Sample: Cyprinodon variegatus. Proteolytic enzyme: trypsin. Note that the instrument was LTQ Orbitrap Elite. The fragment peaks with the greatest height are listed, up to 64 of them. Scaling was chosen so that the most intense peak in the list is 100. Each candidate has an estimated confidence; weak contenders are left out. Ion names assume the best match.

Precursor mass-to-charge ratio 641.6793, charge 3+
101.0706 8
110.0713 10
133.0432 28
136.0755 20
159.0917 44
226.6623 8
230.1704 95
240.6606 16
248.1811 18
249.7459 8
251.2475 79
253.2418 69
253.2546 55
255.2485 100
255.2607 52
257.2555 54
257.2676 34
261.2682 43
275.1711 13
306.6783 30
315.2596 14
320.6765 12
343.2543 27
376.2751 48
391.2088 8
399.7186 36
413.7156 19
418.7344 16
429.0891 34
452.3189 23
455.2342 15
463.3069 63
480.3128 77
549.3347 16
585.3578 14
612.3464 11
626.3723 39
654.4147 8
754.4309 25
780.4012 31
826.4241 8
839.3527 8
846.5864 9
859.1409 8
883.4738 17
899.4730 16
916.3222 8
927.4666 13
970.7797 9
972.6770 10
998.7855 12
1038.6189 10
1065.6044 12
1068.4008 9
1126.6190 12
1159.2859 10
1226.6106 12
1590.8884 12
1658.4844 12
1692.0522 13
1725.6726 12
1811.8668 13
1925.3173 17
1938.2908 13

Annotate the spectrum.
101.07 [imm(Q)], 110.07 [imm(H)], 133.04 [imm(C(cam))], 136.08 [imm(Y)], 159.09 [imm(W)], 230.17 [cleaved tag], 240.66 [b2 2+], 315.26 [a1], 320.68 [b3 2+], 343.25 [b1], 376.28 [y1], 413.72 [b4 2+], 452.32 [a2], 455.23 [b5-H2O 2+], 463.31 [y2], 480.31 [b2], 612.35 [a3], 626.37 [y3], 754.43 [y4], 826.42 [b4], 883.47 [y5], 899.47 [a5], 927.47 [b5]

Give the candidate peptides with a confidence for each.
[TMT6plex]-LHC[Carbamidomethyl]WTLEQYSK[TMT6plex], 0.99